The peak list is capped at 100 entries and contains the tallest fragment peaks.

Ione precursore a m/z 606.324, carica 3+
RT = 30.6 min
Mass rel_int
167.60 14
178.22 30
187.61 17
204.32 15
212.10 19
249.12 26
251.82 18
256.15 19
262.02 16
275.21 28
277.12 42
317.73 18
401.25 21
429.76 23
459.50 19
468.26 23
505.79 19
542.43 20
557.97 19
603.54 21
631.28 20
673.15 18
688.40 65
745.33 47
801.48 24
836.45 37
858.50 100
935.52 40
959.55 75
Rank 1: FPNANSNITGIGNLEKK
Confidence: strong
PTMs: none; Theoretical neutral mass: 1815.9479 Da; Backbone bonds with an ion: 7 of 16; Source protein: YD repeat protein (Fjoh_2667, A5FDH9); Location: 1003-1019; Organism: Flavobacterium johnsoniae; Precursor neutral mass: 1815.950 Da
Explained peaks:
ion	m/z
PN internal	212.10
y2	275.21
y7^2	401.25
y8^2	429.76
b6	631.28
y6	688.40
b7	745.33
y7	801.48
y8	858.50
y9	959.55

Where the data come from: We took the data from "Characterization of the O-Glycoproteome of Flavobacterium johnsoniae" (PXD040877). Material from Flavobacterium johnsoniae UW101 was analysed. Experimental condition: strain: UW101; extract: SDS-PAGE gel bands, trypsin digest. The peptides come from proteins digested with trypsin. Instrument for these spectra: Orbitrap Fusion Lumos.